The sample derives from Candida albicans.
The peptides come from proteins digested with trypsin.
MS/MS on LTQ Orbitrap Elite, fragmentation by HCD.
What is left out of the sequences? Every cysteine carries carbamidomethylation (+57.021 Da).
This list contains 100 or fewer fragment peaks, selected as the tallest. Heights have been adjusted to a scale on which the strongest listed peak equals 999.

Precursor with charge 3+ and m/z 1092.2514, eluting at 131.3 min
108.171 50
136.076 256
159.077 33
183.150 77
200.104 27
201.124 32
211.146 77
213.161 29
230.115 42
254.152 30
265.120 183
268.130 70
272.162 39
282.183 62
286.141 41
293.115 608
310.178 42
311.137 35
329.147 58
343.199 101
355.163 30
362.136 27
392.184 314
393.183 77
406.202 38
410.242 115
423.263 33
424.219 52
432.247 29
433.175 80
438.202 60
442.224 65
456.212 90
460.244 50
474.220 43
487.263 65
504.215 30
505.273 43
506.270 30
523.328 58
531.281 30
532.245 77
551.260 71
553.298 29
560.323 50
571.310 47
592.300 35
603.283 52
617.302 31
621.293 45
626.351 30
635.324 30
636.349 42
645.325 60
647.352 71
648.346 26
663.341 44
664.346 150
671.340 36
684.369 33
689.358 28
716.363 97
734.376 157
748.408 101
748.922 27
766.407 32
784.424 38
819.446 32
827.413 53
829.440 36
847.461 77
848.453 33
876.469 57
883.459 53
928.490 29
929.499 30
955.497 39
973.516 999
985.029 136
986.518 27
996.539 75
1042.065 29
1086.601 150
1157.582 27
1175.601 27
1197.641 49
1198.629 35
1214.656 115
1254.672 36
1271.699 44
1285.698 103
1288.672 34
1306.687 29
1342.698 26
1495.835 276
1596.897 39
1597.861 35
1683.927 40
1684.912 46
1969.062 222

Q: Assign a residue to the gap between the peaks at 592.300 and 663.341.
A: The gap comes to 71.041. The residue that fits is alanine (A), residue mass 71.037.

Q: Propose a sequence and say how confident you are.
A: YEVLSAAIGTSTLPSTSTPLAQIPGATSHLYK
Reliability: firm

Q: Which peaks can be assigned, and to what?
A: 136.076 Imm-Y | 159.077 internal-SA | 183.150 internal-LP-CO | 200.104 internal-AQ | 201.124 internal-LS | 211.146 internal-LP | 213.161 internal-VL | 230.115 internal-SAA | 254.152 internal-LSA-H2O | 265.120 a2+ | 268.130 internal-PST-H2O | 272.162 internal-LSA | 282.183 internal-PLA | 286.141 internal-PST | 293.115 b2+ | 310.178 y2+ | 343.199 internal-LSAA | 392.184 b3+ | 410.242 internal-PLAQ | 423.263 y3+ | 474.220 internal-PSTST | 487.263 y9++ | 505.273 b4+ | 523.328 internal-PLAQI | 551.260 internal-PGATSH | 560.323 y4+ | 592.300 b5+ | 645.325 b6-H2O+ | 647.352 y5+ | 663.341 b6+ | 716.363 b7-H2O+ | 734.376 b7+ | 748.408 y6+ | 819.446 y7+ | 847.461 b8+ | 876.469 y8+ | 955.497 y9-H2O+ | 973.516 y9+ | 985.029 y19++ | 1086.601 y10+ | 1175.601 b12-H2O+ | 1197.641 y11-NH3+ | 1214.656 y11+ | 1285.698 y12+ | 1288.672 b13-H2O+ | 1306.687 b13+ | 1495.835 y14+ | 1596.897 y15+ | 1683.927 y16+ | 1969.062 y19+

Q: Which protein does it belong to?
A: Cytochrome b-c1 complex subunit 2, mitochondrial (QCR2, P83782), residues 254 to 285.

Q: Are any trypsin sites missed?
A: None.

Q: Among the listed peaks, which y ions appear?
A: y2, y3, y4, y5, y6, y7, y8, y9, y10, y11, y12, y14, y15, y16 and y19.

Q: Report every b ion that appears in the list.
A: b2, b3, b4, b5, b6, b7, b8 and b13.